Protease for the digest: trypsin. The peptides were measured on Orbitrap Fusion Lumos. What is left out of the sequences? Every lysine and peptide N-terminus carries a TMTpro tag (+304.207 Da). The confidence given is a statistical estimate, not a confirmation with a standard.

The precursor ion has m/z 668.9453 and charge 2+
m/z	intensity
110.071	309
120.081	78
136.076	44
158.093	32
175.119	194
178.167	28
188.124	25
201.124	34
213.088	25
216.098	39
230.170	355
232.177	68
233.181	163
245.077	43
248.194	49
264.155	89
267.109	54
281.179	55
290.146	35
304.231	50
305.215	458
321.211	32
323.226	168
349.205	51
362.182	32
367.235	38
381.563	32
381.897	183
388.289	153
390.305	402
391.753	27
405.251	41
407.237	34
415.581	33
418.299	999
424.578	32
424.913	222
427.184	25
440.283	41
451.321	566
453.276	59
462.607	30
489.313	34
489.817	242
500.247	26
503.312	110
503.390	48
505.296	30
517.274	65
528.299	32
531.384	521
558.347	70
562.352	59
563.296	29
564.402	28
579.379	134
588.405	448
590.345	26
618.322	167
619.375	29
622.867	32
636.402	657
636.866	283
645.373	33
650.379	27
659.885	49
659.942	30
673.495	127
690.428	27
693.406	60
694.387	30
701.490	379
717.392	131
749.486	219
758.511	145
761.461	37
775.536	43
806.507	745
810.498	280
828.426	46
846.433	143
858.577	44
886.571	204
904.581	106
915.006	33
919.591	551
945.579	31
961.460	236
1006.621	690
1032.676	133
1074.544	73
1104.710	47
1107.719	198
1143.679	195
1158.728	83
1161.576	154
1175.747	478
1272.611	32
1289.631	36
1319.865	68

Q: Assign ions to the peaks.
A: {"tag ion": 305.22, "a1": 390.31, "b1": 418.30, "y1": 451.32, "a2": 503.39, "b2": 531.38, "y2-NH3": 562.35, "y2": 579.38, "b3": 588.41, "y3-NH3": 619.38, "y3": 636.40, "parent-H2O^2": 659.94, "a4": 673.50, "b4": 701.49, "y4": 749.49, "b5": 758.51, "y5": 806.51, "a6": 858.58, "b6": 886.57, "y6": 919.59}

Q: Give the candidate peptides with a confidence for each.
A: LLGLGQK
Certainty: firm, 99%
Alternatives: none close

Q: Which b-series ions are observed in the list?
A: b1, b2, b3, b4, b5 and b6.

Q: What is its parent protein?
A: Nuclear autoantigenic sperm protein (Nasp, Q99MD9), residues 46 to 52.